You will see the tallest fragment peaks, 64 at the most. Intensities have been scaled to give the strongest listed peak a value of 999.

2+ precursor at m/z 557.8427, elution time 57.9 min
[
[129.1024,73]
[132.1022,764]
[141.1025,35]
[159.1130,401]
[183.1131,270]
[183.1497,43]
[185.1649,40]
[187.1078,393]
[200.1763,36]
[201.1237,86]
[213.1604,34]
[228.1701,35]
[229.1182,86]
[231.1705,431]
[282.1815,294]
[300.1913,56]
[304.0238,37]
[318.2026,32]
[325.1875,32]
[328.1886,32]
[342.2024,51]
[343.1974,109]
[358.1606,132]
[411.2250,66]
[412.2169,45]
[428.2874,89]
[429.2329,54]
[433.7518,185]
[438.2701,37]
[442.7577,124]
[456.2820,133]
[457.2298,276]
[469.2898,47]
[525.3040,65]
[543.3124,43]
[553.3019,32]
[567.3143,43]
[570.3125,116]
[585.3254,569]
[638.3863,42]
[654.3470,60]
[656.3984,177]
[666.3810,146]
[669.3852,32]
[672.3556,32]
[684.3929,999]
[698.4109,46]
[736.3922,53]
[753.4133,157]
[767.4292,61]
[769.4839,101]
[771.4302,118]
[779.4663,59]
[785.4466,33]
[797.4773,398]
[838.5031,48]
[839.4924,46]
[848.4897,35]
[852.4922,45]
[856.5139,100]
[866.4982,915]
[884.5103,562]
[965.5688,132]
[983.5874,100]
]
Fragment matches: 132.1022 y(1), 231.1705 y(2), 318.2026 y(3), 228.1701 b(2), 343.1974 b(3), 456.2820 b(4), 585.3254 b(5), 684.3929 b(6), 797.4773 b(7), 884.5103 b(8), 442.7577 b(8)^2, 213.1604 y(2)-H2O, 300.1913 y(3)-H2O, 325.1875 b(3)-H2O, 438.2701 b(4)-H2O, 567.3143 b(5)-H2O, 666.3810 b(6)-H2O, 779.4663 b(7)-H2O, 866.4982 b(8)-H2O, 433.7518 b(8)-H2O^2, 965.5688 b(9)-H2O, 200.1763 a(2), 428.2874 a(4), 656.3984 a(6), 769.4839 a(7), 856.5139 a(8), 159.1130 int(SV-CO), 183.1131 int(LS-H2O), 187.1078 int(SV), 201.1237 int(LS), 229.1182 int(DI), 328.1886 int(VDI), 342.2024 int(IEV), 358.1606 int(DIE), 429.2329 int(EVLS), 457.2298 int(VDIE)
Leading candidate: KVDIEVLSVL, 0.99
Monoisotopic mass: 1113.6645 Da; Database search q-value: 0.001; Protein: Adenylosuccinate lyase (ADSL, P30566); Location: 246-255; Neutral mass: 1113.671 Da; Order not shown by the fragments: K1-V2

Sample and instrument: Taxonomy: Homo sapiens. The sample was digested using trypsin. Tandem mass spectra were obtained on Q Exactive by means of HCD fragmentation.